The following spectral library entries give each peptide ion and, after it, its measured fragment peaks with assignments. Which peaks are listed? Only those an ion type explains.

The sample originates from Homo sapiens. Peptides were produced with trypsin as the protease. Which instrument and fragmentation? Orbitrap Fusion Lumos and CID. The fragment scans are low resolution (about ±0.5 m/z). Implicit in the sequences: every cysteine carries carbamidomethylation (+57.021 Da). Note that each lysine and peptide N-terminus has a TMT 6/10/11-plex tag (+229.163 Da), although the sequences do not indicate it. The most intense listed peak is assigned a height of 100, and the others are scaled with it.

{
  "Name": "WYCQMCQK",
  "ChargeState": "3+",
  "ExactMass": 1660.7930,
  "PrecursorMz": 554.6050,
  "data": [[500.1, 100, "b5^2"], [504.3, 76, "y2"], [376.3, 70, "y1"], [664.4, 70, "y3"], [332.9, 53, "y3^2"], [434.4, 50, "b4^2"], [867.4, 41, "b4"], [398.5, 35, "y4^2"], [579.5, 24, "b6^2 or b2"], [462.0, 21, "y5^2"], [377.3, 19, "y1 iso1"], [998.4, 19, "b5"], [370.4, 18, "b3^2"], [739.3, 10, "b3"], [795.4, 10, "y4"], [647.3, 8, "y3-17"], [487.3, 7, "y2-17"], [486.3, 7, "y2-18"], [252.8, 6, "y2^2"]]
}
Reliability: 99%

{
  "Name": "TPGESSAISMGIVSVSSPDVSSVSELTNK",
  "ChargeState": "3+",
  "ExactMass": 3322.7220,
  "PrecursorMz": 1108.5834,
  "data": [[1504.7, 100, "y12"], [1505.7, 92, "y12 iso1"], [920.6, 71, "y6"], [972.5, 64, "b8"], [624.5, 64, "b11^2"], [1193.7, 62, "y9"], [814.3, 56, "b15-18^2"], [1679.8, 45, "y14 iso1"], [1459.7, 39, "b13"], [1678.8, 36, "y14"], [1460.7, 36, "b13 iso1"], [1645.8, 34, "b15"], [1592.8, 32, "y13 iso1"], [1646.8, 32, "b15 iso1"], [973.5, 32, "b8 iso1"], [1194.6, 32, "y9 iso1"], [921.5, 30, "y6 iso1"], [1591.8, 30, "y13"], [1066.4, 28, "b20^2"], [1360.6, 27, "b12"], [1820.8, 26, "b17 iso1"], [1819.9, 23, "b17"], [859.4, 23, "b7"], [764.8, 22, "b14-18^2"], [591.3, 22, "y3"], [933.3, 21, "y16^2"], [1190.5, 20, "b10"], [1367.5, 19, "b26^2"], [704.5, 19, "y4 or y11^2"], [840.2, 18, "y14^2"], [1361.6, 18, "b12 iso1"], [1628.8, 17, "b15-18 iso1"], [1627.8, 16, "b15-18"], [774.0, 15, "b14^2"], [858.1, 14, "b16-18^2"], [1418.1, 14, "b27^2"], [866.9, 13, "b16^2"], [1247.6, 13, "b11"], [490.3, 13, "y2"], [833.5, 13, "y5"], [1732.8, 12, "b16"], [1176.7, 12, "y21^2"], [796.7, 12, "y13^2"], [1059.6, 11, "b9"], [1487.7, 10, "y12-17"], [376.3, 10, "y1"], [1191.6, 10, "b10 iso1"], [1202.9, 10, "b23^2"]]
}
Reliability: 99%

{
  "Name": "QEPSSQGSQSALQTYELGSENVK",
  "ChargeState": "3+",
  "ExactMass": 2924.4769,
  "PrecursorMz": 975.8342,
  "data": [[1276.0, 100, "b22^2"], [862.5, 30, "y6"], [1061.4, 21, "b18^2"], [376.2, 20, "y1"], [830.1, 20, "b14^2"], [1032.7, 19, "b17^2"], [805.5, 18, "y5"], [589.4, 14, "y3"], [863.5, 13, "y6 iso1"], [1104.6, 11, "y8 or b19^2"], [1023.8, 11, "b17-18^2 or b17-17^2"], [1430.6, 10, "b12 iso1"], [1429.6, 10, "b12"], [487.3, 9, "b2"], [958.4, 9, "y7-17"], [1316.5, 7, "b11"], [806.4, 7, "y5 iso1"], [650.0, 7, "b11-18^2"], [718.4, 7, "y4"], [1158.5, 6, "b9"], [475.3, 6, "y2"], [1317.6, 6, "b11 iso1"], [1159.6, 5, "b9 iso1"], [845.4, 5, "y6-17"], [886.4, 5, "b6"], [844.5, 5, "y6-18"], [1557.7, 4, "b13"], [590.3, 4, "y3 iso1"], [1169.2, 4, "b20^2"], [959.5, 3, "y7-17 iso1"], [377.2, 3, "y1 iso1"], [911.6, 3, "b15^2"], [1087.6, 3, "y8-17"], [1030.4, 2, "b8"], [671.3, 2, "b4"], [1368.6, 2, "y10"], [943.5, 2, "b7"], [1245.5, 2, "b10"]]
}
Reliability: 99%